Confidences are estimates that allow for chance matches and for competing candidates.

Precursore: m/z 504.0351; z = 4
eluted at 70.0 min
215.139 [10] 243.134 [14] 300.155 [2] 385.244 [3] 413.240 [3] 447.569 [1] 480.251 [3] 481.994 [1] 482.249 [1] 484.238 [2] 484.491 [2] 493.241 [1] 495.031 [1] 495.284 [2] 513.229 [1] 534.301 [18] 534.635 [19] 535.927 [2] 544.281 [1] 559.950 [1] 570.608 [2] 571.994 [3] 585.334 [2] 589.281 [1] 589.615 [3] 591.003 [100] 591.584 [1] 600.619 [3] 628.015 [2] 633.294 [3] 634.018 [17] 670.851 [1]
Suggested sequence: IEGLSSTVVGRPSRVTAAGR - 60%
Identified fragments:
a2	215.139
b2	243.134
b3	300.155
a4	385.244
b4	413.240
y16^3	534.301
y16^3+i	534.635
y17^3	571.994
y18^3	591.003
y19^3	634.018

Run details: organism=Mus musculus. Sample conditions: run type: fraction series; strain: C57BL/6; material: hippocampus; extract: synaptosome fraction; treatment: DSSO cross-linking; fraction: SCX fraction 18. Digested with trypsin. Instrument = LTQ Orbitrap Elite; fragmentation = CID.